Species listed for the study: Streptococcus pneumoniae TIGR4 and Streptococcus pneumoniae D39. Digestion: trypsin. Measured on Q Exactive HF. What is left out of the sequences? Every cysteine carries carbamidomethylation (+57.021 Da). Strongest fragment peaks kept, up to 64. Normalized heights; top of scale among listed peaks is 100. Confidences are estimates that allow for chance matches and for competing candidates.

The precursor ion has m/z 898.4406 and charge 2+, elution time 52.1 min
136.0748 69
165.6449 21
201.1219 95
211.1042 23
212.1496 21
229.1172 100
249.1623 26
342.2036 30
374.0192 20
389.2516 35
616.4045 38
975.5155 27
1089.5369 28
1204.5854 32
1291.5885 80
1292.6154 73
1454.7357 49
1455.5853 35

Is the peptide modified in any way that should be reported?
The answer is no.

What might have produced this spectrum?
EVLYSDNEDDKVITR [0.99]

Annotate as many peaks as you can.
389.2516 y3, 616.4045 y5, 975.5155 y8, 1089.5369 y9, 1204.5854 y10, 1291.5885 y11, 229.1172 b2, 342.2036 b3, 211.1042 b2-H2O, 201.1219 a2, 136.0748 Imm-Y

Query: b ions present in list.
b2 and b3.

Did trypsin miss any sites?
1, namely after K11.